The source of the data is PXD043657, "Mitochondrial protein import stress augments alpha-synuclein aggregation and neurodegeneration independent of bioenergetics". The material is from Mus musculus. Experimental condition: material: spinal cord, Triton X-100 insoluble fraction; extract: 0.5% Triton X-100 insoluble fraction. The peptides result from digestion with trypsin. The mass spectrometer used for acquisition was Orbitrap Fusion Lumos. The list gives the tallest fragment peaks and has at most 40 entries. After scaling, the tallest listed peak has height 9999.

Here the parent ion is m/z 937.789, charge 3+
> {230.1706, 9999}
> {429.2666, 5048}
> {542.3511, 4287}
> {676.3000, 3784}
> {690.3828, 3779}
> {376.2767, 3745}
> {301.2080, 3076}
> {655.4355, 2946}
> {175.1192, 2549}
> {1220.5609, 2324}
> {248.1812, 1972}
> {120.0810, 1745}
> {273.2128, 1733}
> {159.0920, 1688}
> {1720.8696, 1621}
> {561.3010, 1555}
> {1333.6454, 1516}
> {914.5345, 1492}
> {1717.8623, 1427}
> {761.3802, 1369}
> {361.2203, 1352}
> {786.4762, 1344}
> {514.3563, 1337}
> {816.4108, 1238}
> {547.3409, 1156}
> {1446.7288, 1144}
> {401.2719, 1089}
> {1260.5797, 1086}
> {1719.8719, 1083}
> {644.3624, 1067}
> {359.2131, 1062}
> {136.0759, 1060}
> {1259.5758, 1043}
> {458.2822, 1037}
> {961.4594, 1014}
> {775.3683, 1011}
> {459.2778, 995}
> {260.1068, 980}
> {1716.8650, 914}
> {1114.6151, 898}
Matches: {"(+229.16)-EVWGDEQADFVC(+57.02)NTLQPGC(+57.02)K(+229.16)": "90%"}
Mods: a TMT 6/10/11-plex tag on the N-terminus, carbamidomethylation on C12, carbamidomethylation on C19 and a TMT 6/10/11-plex tag on K20
Molecular formula: C116[13C]8H189N29[15N]2O39S2
Calculated monoisotopic mass: 2810.3409 Da
Share of listed intensity explained: 35%
Bond coverage: 7 of 19
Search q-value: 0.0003
Fragment ions: whole tag = 230.1706, y4 = 690.3828, y1 = 376.2767, imm F = 120.0810, imm W = 159.0920, b5 = 816.4108, b9 isotope = 1260.5797, b3 = 644.3624, b1 = 359.2131, b9 = 1259.5758, b2 = 458.2822